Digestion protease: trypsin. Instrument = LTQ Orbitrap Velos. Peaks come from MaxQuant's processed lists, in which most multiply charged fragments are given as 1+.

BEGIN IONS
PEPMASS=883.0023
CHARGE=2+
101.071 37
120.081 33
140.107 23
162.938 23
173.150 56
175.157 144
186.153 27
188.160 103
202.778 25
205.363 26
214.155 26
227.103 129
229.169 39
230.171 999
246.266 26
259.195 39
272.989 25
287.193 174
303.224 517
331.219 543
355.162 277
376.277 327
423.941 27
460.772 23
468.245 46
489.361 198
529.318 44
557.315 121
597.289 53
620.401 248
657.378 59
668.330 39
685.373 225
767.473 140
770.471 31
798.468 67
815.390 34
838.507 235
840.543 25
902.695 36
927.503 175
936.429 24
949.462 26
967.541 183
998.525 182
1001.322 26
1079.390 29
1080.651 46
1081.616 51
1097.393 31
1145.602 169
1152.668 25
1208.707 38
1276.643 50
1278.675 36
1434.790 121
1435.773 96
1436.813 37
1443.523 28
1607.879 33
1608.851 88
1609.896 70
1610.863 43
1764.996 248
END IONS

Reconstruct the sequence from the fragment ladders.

Precursor: m/z 883.0023; charge: 2+; neutral mass: 1763.990 Da.

y series, read from the C-terminus, starting from water plus a proton (19.018):
y1 376.277: +357.259 = K(+229.16)
y2 489.361: +113.084 = L/I
y3 620.401: +131.040 = M
y4 767.473: +147.072 = F
y5 838.507: +71.034 = A
y6 967.541: +129.034 = E
y 1434.790: +467.249 = a stretch that the mass alone does not identify
From the final y ion to the whole peptide (MH+): 330.21 = T with the terminal +229.16

With a proton (1.007) as the starting point, the b ladder from the N-terminus reads:
b1 331.219: +330.212 = T with the terminal +229.16
b3 557.315: +226.096 = a gap that fits E + P (order open)
b4 685.373: +128.058 = Q
b5 798.468: +113.095 = L/I
b6 927.503: +129.035 = E
b7 998.525: +71.022 = A
b8 1145.602: +147.077 = F
b9 1276.643: +131.041 = M
Subtract the last b ion from the whole peptide (MH+, less water): 470.34 = a gap that fits K(+229.16) + L/I (order open)

So far the sequence reads (tmt)-T[gap 226.096]QLEAFMLK(tmt), with masses in place of the unread parts. I and L are not distinguished.

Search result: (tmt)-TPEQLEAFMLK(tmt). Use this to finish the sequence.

226.096 Da is PE, whose residues add up to 226.095.
Its calculated mass is 1763.990 Da, and the precursor gives 1763.990.

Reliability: 99%
Peak assignments: 101.071 = immonium Q, 120.081 = immonium F, 227.103 = PE internal, 230.171 = intact tag, 303.224 = a1, 331.219 = b1, 355.162 = PEQ internal, 376.277 = y1, 468.245 = PEQL internal, 489.361 = y2, 529.318 = a3, 557.315 = b3, 597.289 = PEQLE internal, 620.401 = y3, 657.378 = a4, 668.330 = PEQLEA internal, 685.373 = b4, 767.473 = y4, 798.468 = b5, 838.507 = y5, 927.503 = b6, 967.541 = y6, 998.525 = b7, 1080.651 = y7, 1145.602 = b8, 1208.707 = y8, 1276.643 = b9, 1434.790 = y10, 1764.996 = precursor